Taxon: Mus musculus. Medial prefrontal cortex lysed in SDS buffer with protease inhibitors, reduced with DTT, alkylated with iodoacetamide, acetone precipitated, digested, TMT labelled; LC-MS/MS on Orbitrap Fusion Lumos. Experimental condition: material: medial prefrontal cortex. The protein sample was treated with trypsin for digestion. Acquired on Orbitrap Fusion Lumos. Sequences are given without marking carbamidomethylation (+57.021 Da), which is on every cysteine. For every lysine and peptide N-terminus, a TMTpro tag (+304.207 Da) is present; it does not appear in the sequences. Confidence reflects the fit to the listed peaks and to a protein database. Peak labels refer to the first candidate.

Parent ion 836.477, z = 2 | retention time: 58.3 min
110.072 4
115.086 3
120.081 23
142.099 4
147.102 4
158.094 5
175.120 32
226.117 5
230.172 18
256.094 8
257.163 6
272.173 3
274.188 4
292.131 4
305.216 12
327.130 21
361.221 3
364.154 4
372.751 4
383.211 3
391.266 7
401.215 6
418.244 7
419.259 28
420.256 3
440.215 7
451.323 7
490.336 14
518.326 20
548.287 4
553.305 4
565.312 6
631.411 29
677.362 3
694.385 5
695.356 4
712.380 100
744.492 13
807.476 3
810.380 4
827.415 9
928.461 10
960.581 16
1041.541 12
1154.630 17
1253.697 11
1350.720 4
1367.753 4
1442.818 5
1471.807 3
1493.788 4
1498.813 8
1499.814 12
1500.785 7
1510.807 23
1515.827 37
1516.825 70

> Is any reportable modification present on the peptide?
No modification to report.

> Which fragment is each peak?
175.120 = y_1+, 274.188 = y_2+, 361.221 = y_3+, 418.244 = y_4+, 565.312 = y_5+, 712.380 = y_6+, 827.415 = y_7+, 928.461 = y_8+, 1041.541 = y_9+, 1154.630 = y_10+, 1253.697 = y_11+, 419.259 = b_1+, 518.326 = b_2+, 631.411 = b_3+, 744.492 = b_4+, 960.581 = b_6+, 158.094 = y_1-NH3+, 257.163 = y_2-NH3+, 401.215 = y_4-NH3+, 548.287 = y_5-NH3+, 695.356 = y_6-NH3+, 810.380 = y_7-NH3+, 391.266 = a_1+, 490.336 = a_2+, 292.131 = int(FGS), 364.154 = int(TDF), 120.081 = F immonium, 305.216 = cleaved tag

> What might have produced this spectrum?
NVLITDFFGSVR (confident, 99%)